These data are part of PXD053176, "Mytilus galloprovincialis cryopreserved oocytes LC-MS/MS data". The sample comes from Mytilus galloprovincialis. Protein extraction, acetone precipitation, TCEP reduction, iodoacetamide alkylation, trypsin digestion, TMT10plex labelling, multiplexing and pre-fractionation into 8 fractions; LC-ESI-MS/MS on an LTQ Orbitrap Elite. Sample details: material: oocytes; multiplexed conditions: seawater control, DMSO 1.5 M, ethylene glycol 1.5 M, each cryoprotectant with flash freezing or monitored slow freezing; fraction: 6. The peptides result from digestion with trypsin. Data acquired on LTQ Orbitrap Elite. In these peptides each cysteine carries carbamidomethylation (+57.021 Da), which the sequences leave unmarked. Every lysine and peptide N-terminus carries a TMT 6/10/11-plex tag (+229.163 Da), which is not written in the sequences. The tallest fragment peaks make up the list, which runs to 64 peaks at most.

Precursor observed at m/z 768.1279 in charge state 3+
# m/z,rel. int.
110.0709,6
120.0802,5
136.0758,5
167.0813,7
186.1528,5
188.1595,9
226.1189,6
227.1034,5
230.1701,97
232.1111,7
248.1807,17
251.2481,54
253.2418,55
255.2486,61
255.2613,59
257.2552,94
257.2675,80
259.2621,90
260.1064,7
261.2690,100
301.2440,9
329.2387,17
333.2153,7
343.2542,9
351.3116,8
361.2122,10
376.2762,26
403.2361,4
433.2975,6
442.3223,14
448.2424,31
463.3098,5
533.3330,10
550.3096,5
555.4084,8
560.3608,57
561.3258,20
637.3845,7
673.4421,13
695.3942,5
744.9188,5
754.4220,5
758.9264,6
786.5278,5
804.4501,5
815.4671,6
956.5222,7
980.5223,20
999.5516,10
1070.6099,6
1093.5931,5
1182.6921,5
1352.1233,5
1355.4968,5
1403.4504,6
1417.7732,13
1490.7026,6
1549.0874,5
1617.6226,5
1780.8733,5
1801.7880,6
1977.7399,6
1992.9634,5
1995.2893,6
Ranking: {"MSIPEKEGSVIIPSK": "99%"}
PTMs: only the fixed ones; Elemental formula: C95[13C]12H183N20[15N]3O29S; Theoretical neutral mass: 2301.3586 Da; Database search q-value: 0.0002; Protein: Uncharacterized protein (MGAL_10B021717, A0A8B6FP69); Organism: Mytilus galloprovincialis; Precursor neutral mass: 2301.362 Da
Assigned peaks: y1 +K = 376.2762 | y2 +S = 463.3098 | y3 +P = 560.3608 | y4 +I = 673.4421 | y5 +I = 786.5278 | b1 +M = 361.2122 | b2 +S = 448.2424 | b3 +I = 561.3258 | b9 = 1417.7732 | b10++ +V = 758.9264 | b11++ +I = 815.4671 | a1 = 333.2153 | a3 = 533.3330 | whole tag = 230.1701